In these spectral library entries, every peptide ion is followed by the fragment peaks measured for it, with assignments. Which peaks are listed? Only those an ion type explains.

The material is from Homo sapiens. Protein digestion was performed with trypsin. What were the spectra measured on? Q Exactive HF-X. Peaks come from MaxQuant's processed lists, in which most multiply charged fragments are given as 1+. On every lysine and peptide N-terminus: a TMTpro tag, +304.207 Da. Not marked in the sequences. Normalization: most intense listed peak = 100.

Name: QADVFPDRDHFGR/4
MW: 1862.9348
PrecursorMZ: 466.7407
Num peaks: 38
110.07 15 Imm-H
112.09 5 Imm-R-NH3
120.08 100 Imm-F
158.09 5 y1-NH3
175.12 19 y1
187.07 6 AD internal
213.09 3 PD internal
232.14 6 y2
272.14 3 DR internal
285.14 4 HF internal
305.21 14 whole tag
369.19 3 PDR internal
379.21 9 y3
405.28 6 a1
433.27 40 b1
484.22 10 PDRD internal
487.28 6 b2-NH3
491.24 5 y8-H2O++
504.31 14 b2
516.27 31 y4
602.31 7 b3-NH3
613.28 2 y5-H2O
619.34 69 b3
621.27 8 PDRDH internal
631.29 9 y5
690.41 4 a4
718.41 14 b4
768.34 5 PDRDHF internal
770.37 6 y6-NH3
787.40 24 y6
885.40 10 y7-NH3
902.42 7 y7
982.45 20 y8-NH3
999.48 72 y8
1129.52 3 y9-NH3
1146.54 23 y9
1245.61 12 y10
1360.64 4 y11
Posterior probability: 99%